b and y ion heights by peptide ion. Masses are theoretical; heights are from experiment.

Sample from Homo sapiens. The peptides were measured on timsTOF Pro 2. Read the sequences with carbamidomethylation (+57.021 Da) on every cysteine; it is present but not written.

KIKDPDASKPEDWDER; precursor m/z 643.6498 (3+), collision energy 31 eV
473.699[23.9] = y7++|537.746[88.0] = y8++|722.821[100.0] = y12++|780.334[81.7] = y13++|844.382[61.6] = y14++|
946.390[44.0] = y7|1074.485[65.4] = y8

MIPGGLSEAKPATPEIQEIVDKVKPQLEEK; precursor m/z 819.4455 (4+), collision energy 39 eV
276.155[83.3] = y2|405.198[54.9] = y3|549.830[78.4] = y9++|740.379[71.6] = b15++|871.488[47.5] = y7|
925.472[50.0] = b18++|1011.560[84.6] = y17++|1098.652[59.9] = y9|1146.128[100.0] = y20++|1210.176[58.0] = y21++

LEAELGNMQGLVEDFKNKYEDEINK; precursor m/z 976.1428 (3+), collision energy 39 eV
243.134[29.7] = b2|314.171[48.1] = b3|443.214[65.4] = b4|503.282[36.8] = y4|556.298[100.0] = b5|
613.319[64.6] = b6|714.362[59.8] = y11++|747.352[38.7] = y6|836.397[53.8] = y13++|858.403[40.6] = b8|
910.415[33.4] = y7|942.473[45.5] = y15++|970.984[24.8] = y16++|986.461[48.5] = b9|1035.013[46.6] = y17++|
1090.538[34.2] = b19++|1100.533[21.8] = y18++|1155.060[47.0] = b20++|1157.555[43.6] = y19++|1186.065[48.1] = y20++|
1212.573[28.6] = b21++|1242.607[54.2] = y21++|1277.094[44.4] = b22++|1307.129[33.4] = y22++|1342.647[78.6] = y23++|
1384.678[8.3] = b13|1390.658[39.1] = b24++|1407.169[32.0] = y24++|1427.717[31.6] = y11|1499.705[51.1] = b14

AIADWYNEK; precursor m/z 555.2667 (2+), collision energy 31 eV
276.155[34.1] = y2|371.193[26.8] = b4|390.198[83.3] = y3|553.262[37.2] = y4|739.341[100.0] = y5|
854.368[18.2] = y6|925.405[72.1] = y7

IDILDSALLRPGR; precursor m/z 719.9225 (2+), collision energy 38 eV
229.118[93.3] = b2|329.193[100.0] = y3|342.202[72.6] = b3|485.294[61.0] = y4|570.313[56.7] = b5|
657.345[73.8] = b6|711.462[68.9] = y6|869.532[36.6] = y8|984.559[62.8] = y9|1097.643[69.5] = y10|
1110.652[61.0] = b10|1264.726[20.1] = b12

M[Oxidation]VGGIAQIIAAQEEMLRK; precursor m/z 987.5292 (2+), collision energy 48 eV
247.111[91.0] = b2|304.133[100.0] = b3|547.338[21.1] = y4|673.334[30.6] = b7|676.381[41.8] = y5|
786.418[27.6] = b8|899.502[27.1] = b9|933.482[20.7] = y7|970.539[34.1] = b10|1004.519[15.5] = y8|
1075.556[78.5] = y9|1188.641[31.5] = y10|1301.725[54.3] = y11|1429.783[32.8] = y12

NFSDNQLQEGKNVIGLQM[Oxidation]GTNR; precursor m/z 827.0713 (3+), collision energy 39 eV
262.119[60.7] = b2|349.151[43.7] = b3|446.719[90.8] = y8++|447.231[56.3] = y4|503.261[100.0] = y9++|
594.266[37.9] = y5|722.325[48.0] = y6|737.850[86.9] = b13++|766.896[84.5] = y14++|794.392[57.8] = b14++|
835.409[38.8] = y7|892.431[55.8] = y8|951.497[50.0] = y17++|1005.515[15.5] = y9|1008.518[63.6] = y18++|
1104.583[42.7] = y10|1109.548[56.3] = y20++|1218.626[9.7] = y11

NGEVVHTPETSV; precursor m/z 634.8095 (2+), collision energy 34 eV
301.114[63.1] = b3|306.166[51.2] = y3|400.183[44.6] = b4|633.309[30.0] = y6|636.310[100.0] = b6|
737.358[45.8] = b7|770.368[46.9] = y7|834.410[80.8] = b8|869.436[38.1] = y8|963.453[35.0] = b9|
968.505[23.1] = y9|1064.501[33.8] = b10|1151.533[18.1] = b11

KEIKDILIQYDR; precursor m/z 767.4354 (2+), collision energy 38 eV
371.229[63.1] = b3|453.209[70.9] = y3|499.324[100.0] = b4|581.268[75.9] = y4|614.351[67.4] = b5|
694.352[68.1] = y5|727.435[81.5] = b6|807.436[53.2] = y6|840.519[58.9] = b7|920.520[45.4] = y7|
1035.547[69.5] = y8|1163.642[92.9] = y9|1276.726[66.0] = y10|1405.769[53.9] = y11

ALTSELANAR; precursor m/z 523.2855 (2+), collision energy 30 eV
246.156[31.9] = y2|286.176[27.5] = b3|360.199[50.4] = y3|431.236[83.8] = y4|502.251[20.1] = b5|
544.320[100.0] = y5|615.335[14.5] = b6|673.363[59.2] = y6|686.372[50.4] = b7|760.395[83.1] = y7|
861.442[32.2] = y8|871.452[21.4] = b9|974.527[39.1] = y9

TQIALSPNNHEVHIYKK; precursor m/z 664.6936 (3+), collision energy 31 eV
614.351[25.6] = b6|689.865[51.7] = y11++|733.381[75.5] = y12++|825.442[71.1] = y14++|825.446[53.9] = b8|
881.984[100.0] = y15++|916.525[58.9] = y7